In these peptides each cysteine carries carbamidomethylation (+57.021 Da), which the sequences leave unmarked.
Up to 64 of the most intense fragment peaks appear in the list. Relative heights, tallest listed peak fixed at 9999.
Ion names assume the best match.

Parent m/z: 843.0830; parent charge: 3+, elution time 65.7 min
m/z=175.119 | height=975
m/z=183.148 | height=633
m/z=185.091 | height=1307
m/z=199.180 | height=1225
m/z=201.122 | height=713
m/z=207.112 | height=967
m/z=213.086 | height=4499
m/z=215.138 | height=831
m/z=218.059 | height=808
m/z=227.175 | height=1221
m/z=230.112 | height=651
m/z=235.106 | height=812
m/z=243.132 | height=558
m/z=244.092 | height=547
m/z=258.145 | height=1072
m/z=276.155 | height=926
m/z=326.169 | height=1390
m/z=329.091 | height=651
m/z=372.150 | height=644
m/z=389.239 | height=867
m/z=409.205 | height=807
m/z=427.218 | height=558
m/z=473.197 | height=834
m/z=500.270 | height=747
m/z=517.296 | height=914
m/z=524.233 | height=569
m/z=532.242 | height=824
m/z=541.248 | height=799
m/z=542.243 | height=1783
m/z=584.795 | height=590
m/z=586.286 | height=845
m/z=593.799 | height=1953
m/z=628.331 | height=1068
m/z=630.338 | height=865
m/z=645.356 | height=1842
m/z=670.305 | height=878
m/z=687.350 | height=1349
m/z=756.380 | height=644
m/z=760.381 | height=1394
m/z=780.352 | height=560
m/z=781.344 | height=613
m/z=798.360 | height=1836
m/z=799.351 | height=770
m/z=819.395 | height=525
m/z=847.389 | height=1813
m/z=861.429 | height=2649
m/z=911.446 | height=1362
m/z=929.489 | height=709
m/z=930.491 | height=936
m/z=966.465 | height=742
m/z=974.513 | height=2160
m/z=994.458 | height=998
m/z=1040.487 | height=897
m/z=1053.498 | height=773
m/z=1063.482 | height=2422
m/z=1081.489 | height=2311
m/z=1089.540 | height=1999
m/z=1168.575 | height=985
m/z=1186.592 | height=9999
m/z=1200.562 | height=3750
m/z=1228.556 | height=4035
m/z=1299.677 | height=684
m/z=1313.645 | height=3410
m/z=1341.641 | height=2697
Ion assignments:
- 1186.592: y10+
- 213.086: int. PD
- 1228.556: b10+
- 1200.562: a10+
- 1313.645: a11+
- 1341.641: b11+
- 861.429: y7+
- 1063.482: b9-H2O+
- 1081.489: b9+
- 974.513: y8+
- 1089.540: y9+
- 593.799: y10++
- 645.356: y5+
- 847.389: b7+
- 542.243: int. PDLTD
- 760.381: y6+
- 326.169: int. LPD
- 185.091: int. PD-CO
- 258.145: y2-H2O+
- 628.331: y5-NH3+
- 994.458: b8+
- 1168.575: y10-H2O+
- 207.112: int. FS-CO
- 276.155: y2+
- 517.296: y4+
- 670.305: int. PDLTDQ
- 389.239: y3+
- 630.338: b5+
- 473.197: int. TDQQ
- 215.138: int. LT
- 532.242: b9-H2O++
- 235.106: int. FS
- 218.059: int. GC
- 541.248: b9++
- 1053.498: a9+
- 500.270: y4-NH3+
- 966.465: a8+
- 201.122: b3++
- 1299.677: y11+
- 230.112: int. TQ
- 372.150: int. DQQ
- 584.795: y10-H2O++
- 243.132: b4-NH3++
- 427.218: int. PDLT
- 244.092: int. DQ
- 819.395: a7+
Match: MRLTQGCFSFLPDLTDQQIEK, 0.99
Modifications: only the fixed ones | Error: +1.0 ppm | Matched intensity: 82% | Cleavages seen: 15 of 20

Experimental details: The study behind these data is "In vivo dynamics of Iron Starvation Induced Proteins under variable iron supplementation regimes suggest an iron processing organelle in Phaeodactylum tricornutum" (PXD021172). Taxon: Phaeodactylum tricornutum. The sample: material: cells. Digestion of the proteins employed trypsin. Instrument for these spectra: Q Exactive Plus.